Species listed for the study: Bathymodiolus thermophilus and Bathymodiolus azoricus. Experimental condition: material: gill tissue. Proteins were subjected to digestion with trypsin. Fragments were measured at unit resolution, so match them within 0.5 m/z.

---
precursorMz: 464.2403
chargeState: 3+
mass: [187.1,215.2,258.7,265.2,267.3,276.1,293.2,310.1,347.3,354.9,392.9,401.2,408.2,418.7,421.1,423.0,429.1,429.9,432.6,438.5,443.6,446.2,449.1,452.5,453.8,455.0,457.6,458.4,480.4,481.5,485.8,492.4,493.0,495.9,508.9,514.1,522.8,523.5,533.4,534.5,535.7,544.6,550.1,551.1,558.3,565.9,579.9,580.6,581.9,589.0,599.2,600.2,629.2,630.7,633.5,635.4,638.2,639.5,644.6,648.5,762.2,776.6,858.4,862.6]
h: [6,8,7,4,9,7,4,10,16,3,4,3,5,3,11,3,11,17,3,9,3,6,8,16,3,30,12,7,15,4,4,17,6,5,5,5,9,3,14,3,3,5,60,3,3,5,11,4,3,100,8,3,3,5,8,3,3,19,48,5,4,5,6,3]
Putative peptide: LTWKDVDWATR [high]
Matched intensity: 43%
Cleavages seen: 8 of 10
Neutral mass: 1389.699 Da
Stretches of unproven order: V6-D7, T10-R11
Fragment ions: b2 = 215.2, y4 2+ = 267.3, y3 = 347.3, b3 = 401.2, b7 2+ = 429.9, y8 2+ = 495.9, b8 2+ = 522.8, y4 = 533.4, y4 M+1 = 534.5, b9 2+ = 558.3, y9-H2O 2+ = 579.9, y9 2+ = 589.0, y10 2+ = 639.5, b5 = 644.6, b7 = 858.4, y7 = 862.6